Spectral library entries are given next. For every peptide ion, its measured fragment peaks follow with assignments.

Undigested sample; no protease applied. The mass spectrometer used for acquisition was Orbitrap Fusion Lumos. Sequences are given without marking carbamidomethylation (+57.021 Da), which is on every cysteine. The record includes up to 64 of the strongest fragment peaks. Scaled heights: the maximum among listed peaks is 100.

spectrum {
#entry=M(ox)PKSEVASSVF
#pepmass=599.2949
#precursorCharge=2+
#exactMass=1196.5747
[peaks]
[116.070, 2]
[120.080, 11] = Imm-F
[129.102, 2]
[136.075, 2]
[157.060, 2]
[159.112, 6] = SV-CO internal
[166.086, 17] = y1
[187.107, 5] = SV internal
[210.087, 3]
[247.110, 3]
[256.128, 3]
[265.154, 11] = y2
[327.165, 2]
[373.190, 2] = b3
[379.180, 2]
[406.184, 3]
[409.705, 2]
[414.183, 2]
[435.213, 2]
[440.204, 2]
[453.222, 2]
[460.219, 2] = b4
[510.131, 4]
[589.263, 4] = b5
[624.335, 3] = b6-CH4SO
[641.256, 2]
[660.340, 6] = a6
[670.328, 2]
[688.331, 32] = b6
[695.371, 5] = b7-CH4SO
[701.619, 2]
[728.289, 3]
[729.357, 4]
[731.374, 14] = a7
[740.327, 3]
[741.348, 5]
[757.351, 3]
[759.368, 46] = b7
[782.403, 4] = b8-CH4SO
[786.393, 2]
[809.348, 2]
[826.370, 2]
[827.358, 5]
[828.389, 26] = b8-H2O
[833.415, 2]
[844.383, 2]
[846.400, 21] = b8
[851.422, 9]
[852.788, 5]
[853.120, 3]
[853.458, 2]
[869.433, 17] = b9-CH4SO
[870.401, 3]
[880.379, 9]
[887.419, 5]
[897.410, 83]
[905.435, 2] = a9
[915.421, 100] = b9-H2O
[933.431, 56] = b9
[950.493, 3]
[968.483, 5]
[968.504, 5] = b10-CH4SO
[1014.488, 8] = b10-H2O
[1032.501, 10] = b10
}
Conf.: confident, 99%

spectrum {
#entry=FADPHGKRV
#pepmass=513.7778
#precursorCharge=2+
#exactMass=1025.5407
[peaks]
[110.071, 2] = Imm-H
[120.080, 10] = Imm-F
[129.102, 5]
[191.117, 6] = a2
[219.112, 5] = b2
[235.118, 3] = PH internal
[334.138, 8] = b3
[459.302, 13] = y4
[495.227, 1]
[568.250, 1] = b5
[576.335, 2] = PHGKR internal
[594.345, 10]
[596.361, 24] = y5
[606.343, 3]
[658.375, 3]
[675.401, 12]
[676.390, 2] = y6-NH3
[693.413, 100] = y6
[709.370, 3]
[780.408, 1]
[790.430, 3] = y7-H2O
[808.441, 21] = y7
[879.477, 14] = y8
[909.465, 2] = b8
[927.474, 20]
[1008.533, 3]
[1026.544, 85] = precursor
}
Conf.: confident, 99%

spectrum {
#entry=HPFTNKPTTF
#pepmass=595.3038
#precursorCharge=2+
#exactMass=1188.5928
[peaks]
[110.071, 22] = Imm-H
[120.080, 2] = Imm-F
[129.102, 3]
[166.086, 3] = y1
[181.096, 2] = PT-H2O internal
[199.107, 2] = PT internal
[217.133, 5] = PF-CO internal
[235.118, 26] = b2
[243.144, 3] = NK internal
[245.128, 4] = PF internal
[249.122, 2] = y2-H2O
[267.133, 7] = y2
[282.144, 2]
[344.191, 2] = TNK internal
[346.175, 2] = PFT internal
[364.175, 8] = b3-H2O
[382.186, 2] = b3
[438.221, 2]
[460.217, 2] = PFTN internal
[465.232, 13] = y4
[491.260, 3] = FTNK internal
[552.267, 2]
[571.285, 2]
[579.266, 2] = b5-H2O
[588.312, 11] = PFTNK internal
[593.328, 4] = y5
[614.303, 2]
[689.358, 2] = y6-H2O
[707.362, 16]
[725.371, 5] = b6
[738.381, 2]
[786.412, 2]
[790.404, 5] = y7-H2O
[791.397, 2] = y7-NH3
[804.417, 3] = b7-H2O
[808.416, 18] = y7
[822.425, 3] = b7
[851.440, 3]
[869.453, 4]
[875.434, 4]
[877.462, 2]
[887.457, 11]
[905.463, 12] = b8-H2O
[923.468, 5] = b8
[937.474, 2] = y8-H2O
[944.467, 3]
[955.485, 21] = y8
[970.485, 8]
[978.512, 5]
[988.497, 10]
[996.521, 2] = a9
[1006.471, 3]
[1006.509, 10] = b9-H2O
[1016.529, 2]
[1024.523, 11] = b9
[1034.527, 11] = y9-H2O
[1042.527, 3]
[1052.537, 57] = y9
[1109.549, 3]
[1127.557, 4]
[1135.564, 7]
[1153.574, 14]
[1171.585, 100]
[1189.596, 49] = precursor
}
Conf.: confident, 99%

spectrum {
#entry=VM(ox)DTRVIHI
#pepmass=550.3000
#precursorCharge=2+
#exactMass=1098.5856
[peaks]
[101.071, 2]
[104.070, 10]
[110.071, 26] = Imm-H
[120.080, 4]
[122.081, 24]
[129.102, 11]
[130.827, 2]
[132.101, 5] = y1
[136.076, 13]
[155.117, 2]
[156.076, 2]
[156.959, 2]
[166.086, 6]
[176.681, 2]
[182.080, 7]
[184.586, 2]
[200.137, 3]
[223.154, 2]
[226.118, 5]
[235.734, 3]
[251.149, 4] = y2-H2O
[269.160, 24] = y2
[282.199, 2]
[293.112, 5]
[319.109, 7]
[320.687, 3]
[344.179, 3]
[359.680, 3] = b6++
[375.109, 3]
[375.170, 3]
[393.116, 4]
[393.152, 3]
[402.725, 2]
[416.222, 3] = b7++
[455.250, 3]
[460.226, 6]
[463.182, 3] = b4
[468.766, 5] = y8-CH4SO++
[469.230, 3]
[488.250, 4]
[493.757, 10]
[500.764, 10] = y8++
[509.223, 7]
[541.281, 6]
[595.270, 5]
[618.962, 5]
[643.389, 4]
[718.353, 7] = b6
[719.432, 4]
[738.462, 21] = y6
[767.436, 20] = b7-CH4SO
[803.443, 18] = a7
[831.437, 57] = b7
[853.487, 20] = y7
[876.501, 13]
[904.496, 17] = b8-CH4SO
[917.418, 5]
[922.506, 8]
[936.519, 7] = y8-CH4SO
[940.498, 24] = a8
[968.493, 39] = b8
[1000.524, 4] = y8
[1035.591, 74]
[1099.586, 100] = precursor
}
Conf.: confident, 99%

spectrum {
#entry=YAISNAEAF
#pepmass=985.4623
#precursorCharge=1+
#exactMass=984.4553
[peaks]
[136.075, 58] = Imm-Y
[166.086, 17] = y1
[185.128, 11]
[186.087, 29]
[201.086, 29]
[201.122, 16]
[202.082, 54]
[207.112, 43] = a2
[228.097, 13]
[233.091, 16]
[235.107, 100] = b2
[237.122, 12] = y2
[255.108, 14] = SNA-H2O internal
[256.092, 11]
[261.123, 28]
[272.123, 24] = AEA internal
[272.160, 11] = AIS internal
[273.118, 77] = SNA internal
[287.101, 23]
[287.133, 13]
[306.143, 16]
[315.128, 28] = NAE internal
[315.164, 20] = ISN internal
[344.155, 13]
[348.190, 27] = b3
[357.139, 22]
[361.150, 13]
[364.149, 17]
[367.123, 13]
[379.160, 14]
[384.150, 15]
[385.134, 39]
[386.202, 25] = AISN internal
[391.160, 19]
[401.145, 26]
[402.160, 39] = SNAE internal
[417.212, 17] = b4-H2O
[418.171, 14]
[419.156, 22]
[428.177, 11]
[435.222, 15] = b4
[436.181, 16]
[438.159, 21]
[450.197, 33]
[455.187, 16]
[456.172, 26]
[457.239, 22]
[462.197, 18]
[472.182, 11]
[473.197, 19]
[486.233, 15]
[490.191, 24]
[504.244, 21]
[507.217, 19]
[514.227, 29]
[532.238, 11] = b5-NH3
[535.287, 11]
[575.281, 16]
[591.242, 11]
[601.226, 14]
[603.278, 21] = b6-NH3
[619.235, 14]
[620.306, 29] = b6
[636.264, 11]
}
Conf.: confident, 99%

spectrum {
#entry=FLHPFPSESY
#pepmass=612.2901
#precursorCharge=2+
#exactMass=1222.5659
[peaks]
[102.054, 4] = Imm-E
[110.071, 11] = Imm-H
[120.081, 25] = Imm-F
[122.081, 3]
[129.102, 10]
[132.101, 3]
[136.075, 36] = Imm-Y
[165.054, 20]
[182.081, 54] = y1
[217.081, 3] = SE internal
[217.133, 14] = PF-CO internal
[223.107, 8]
[233.163, 4] = a2
[245.128, 9] = PF internal
[251.101, 6] = y2-H2O
[269.112, 41] = y2
[314.133, 6] = PSE internal
[356.130, 3]
[357.065, 4]
[366.165, 3]
[382.186, 3] = HPF internal
[398.218, 40] = b3
[401.166, 3] = PSES internal
[448.174, 9]
[469.232, 4] = b8-H2O++
[482.729, 5]
[495.270, 5] = b4
[558.255, 3] = PFPSE internal
[582.238, 5] = y5
[593.729, 3]
[614.342, 6] = a5
[642.338, 26] = b5
[645.288, 3] = PFPSES internal
[659.140, 3]
[677.303, 3]
[681.196, 3]
[714.231, 4]
[719.068, 3]
[725.916, 5]
[728.326, 4]
[764.327, 4]
[785.269, 4]
[808.414, 12] = b7-H2O
[816.365, 20]
[826.426, 5] = b7
[831.511, 3]
[832.294, 11]
[858.327, 5]
[867.400, 10]
[886.937, 4]
[927.467, 5] = a8
[937.455, 4] = b8-H2O
[943.358, 5]
[955.463, 46] = b8
[979.356, 49]
[1014.503, 5] = a9
[1020.474, 3]
[1024.489, 18] = b9-H2O
[1042.500, 23] = b9
[1076.415, 100]
[1113.415, 4]
[1202.473, 9]
[1203.476, 9]
[1223.475, 20]
}
Conf.: confident, 99%